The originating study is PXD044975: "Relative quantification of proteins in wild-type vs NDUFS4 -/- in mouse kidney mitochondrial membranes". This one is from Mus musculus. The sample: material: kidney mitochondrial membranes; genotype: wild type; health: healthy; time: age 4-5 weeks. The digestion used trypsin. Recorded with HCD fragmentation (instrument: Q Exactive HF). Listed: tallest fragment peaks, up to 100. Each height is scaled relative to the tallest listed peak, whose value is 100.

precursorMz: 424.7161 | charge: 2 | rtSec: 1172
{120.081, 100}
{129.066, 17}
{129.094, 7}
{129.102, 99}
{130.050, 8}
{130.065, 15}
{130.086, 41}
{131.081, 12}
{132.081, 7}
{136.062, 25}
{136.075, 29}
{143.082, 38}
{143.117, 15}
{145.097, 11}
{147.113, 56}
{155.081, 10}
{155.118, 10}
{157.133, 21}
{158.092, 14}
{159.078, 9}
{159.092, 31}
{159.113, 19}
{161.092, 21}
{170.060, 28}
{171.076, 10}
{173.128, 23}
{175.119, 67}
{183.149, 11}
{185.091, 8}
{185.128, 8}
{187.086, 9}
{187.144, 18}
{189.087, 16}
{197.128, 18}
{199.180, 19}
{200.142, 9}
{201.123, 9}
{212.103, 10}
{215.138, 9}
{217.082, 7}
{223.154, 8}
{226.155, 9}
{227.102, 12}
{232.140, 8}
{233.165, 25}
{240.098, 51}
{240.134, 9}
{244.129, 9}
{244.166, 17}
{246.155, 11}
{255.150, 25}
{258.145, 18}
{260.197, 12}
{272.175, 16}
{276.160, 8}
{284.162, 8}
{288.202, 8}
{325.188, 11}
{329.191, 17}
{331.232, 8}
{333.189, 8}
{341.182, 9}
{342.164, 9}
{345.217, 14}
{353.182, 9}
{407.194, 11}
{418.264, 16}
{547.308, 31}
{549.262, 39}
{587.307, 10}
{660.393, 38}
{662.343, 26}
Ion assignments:
158.092: y1-NH3
159.092: imm. W
175.119: y1
246.155: y2
272.175: a2
333.189: y3
549.262: y5
662.343: y6
Ranked matches: {"WLSESAR": "85%"}
Mods: none
Molecular formula: C37H57N11O12
Error: -1.4 ppm
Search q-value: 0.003
Residues whose order the peaks leave open: S3-E4